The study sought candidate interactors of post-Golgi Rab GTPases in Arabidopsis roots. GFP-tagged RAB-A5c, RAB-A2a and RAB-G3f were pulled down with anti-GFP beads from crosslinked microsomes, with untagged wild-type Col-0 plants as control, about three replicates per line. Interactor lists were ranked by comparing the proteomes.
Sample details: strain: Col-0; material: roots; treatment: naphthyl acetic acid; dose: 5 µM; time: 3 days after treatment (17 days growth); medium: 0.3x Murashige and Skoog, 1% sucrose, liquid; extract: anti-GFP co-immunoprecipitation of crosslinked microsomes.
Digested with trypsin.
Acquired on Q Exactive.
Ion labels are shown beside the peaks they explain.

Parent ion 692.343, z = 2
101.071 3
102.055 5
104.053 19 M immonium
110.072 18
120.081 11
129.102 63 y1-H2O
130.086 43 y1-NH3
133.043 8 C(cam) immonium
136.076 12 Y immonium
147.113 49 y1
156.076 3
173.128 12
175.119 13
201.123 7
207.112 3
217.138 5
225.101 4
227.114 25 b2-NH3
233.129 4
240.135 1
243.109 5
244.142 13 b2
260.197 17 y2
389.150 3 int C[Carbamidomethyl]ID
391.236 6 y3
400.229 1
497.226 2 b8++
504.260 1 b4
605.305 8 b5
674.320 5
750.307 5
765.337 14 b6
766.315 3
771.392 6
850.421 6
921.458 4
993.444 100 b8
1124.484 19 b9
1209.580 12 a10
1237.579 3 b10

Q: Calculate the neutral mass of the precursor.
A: Multiplying (m/z − 1.00728) by 2 gives a neutral mass of 1382.671 Da.

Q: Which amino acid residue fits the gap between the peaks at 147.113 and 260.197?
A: Taking the difference yields 113.084, in agreement with leucine or isoleucine (L/I), residue mass 113.084.

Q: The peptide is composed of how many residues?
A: Residues: 11.

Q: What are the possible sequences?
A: SRPYTC[Carbamidomethyl]IDMLK, 0.99